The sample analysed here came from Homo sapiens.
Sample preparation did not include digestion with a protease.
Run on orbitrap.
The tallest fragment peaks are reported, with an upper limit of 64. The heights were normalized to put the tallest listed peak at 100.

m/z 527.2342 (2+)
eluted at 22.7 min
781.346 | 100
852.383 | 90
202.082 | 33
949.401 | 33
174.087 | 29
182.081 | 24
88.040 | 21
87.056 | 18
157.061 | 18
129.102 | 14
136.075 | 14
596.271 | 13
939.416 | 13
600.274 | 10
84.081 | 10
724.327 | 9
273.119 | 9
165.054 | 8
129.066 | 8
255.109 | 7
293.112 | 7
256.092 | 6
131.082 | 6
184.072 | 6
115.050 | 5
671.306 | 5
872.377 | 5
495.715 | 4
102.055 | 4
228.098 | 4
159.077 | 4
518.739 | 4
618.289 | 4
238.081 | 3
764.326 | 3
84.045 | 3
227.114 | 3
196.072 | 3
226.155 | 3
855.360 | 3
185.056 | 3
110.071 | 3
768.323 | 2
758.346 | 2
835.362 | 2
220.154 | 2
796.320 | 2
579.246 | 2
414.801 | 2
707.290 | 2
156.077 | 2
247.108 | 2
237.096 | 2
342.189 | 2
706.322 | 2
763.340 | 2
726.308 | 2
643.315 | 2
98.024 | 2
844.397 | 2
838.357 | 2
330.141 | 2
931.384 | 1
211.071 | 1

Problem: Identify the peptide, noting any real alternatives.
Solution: NSAGQREEY
Reliability: very strong

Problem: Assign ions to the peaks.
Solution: imm. E-H2O (84.05), a1 (87.06), imm. E (102.06), AG internal (129.07), SA-CO internal (131.08), imm. Y (136.08), SA internal (159.08), a2 (174.09), y1 (182.08), b2-H2O (184.07), b2-NH3 (185.06), b2 (202.08), b3-H2O (255.11), b3-NH3 (256.09), b3 (273.12), y2-H2O (293.11), b4 (330.14), GQR internal (342.19), y4-NH3 (579.25), y4 (596.27), y5-H2O (706.32), y5 (724.33), y6-H2O (763.34), y6-NH3 (764.33), y6 (781.35), y7-NH3 (835.36), y7 (852.38), b8-NH3 (855.36), b8 (872.38), y8 (939.42)

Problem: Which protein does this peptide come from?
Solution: Citron Rho-interacting kinase (CIT, O14578), residues 1792 to 1800.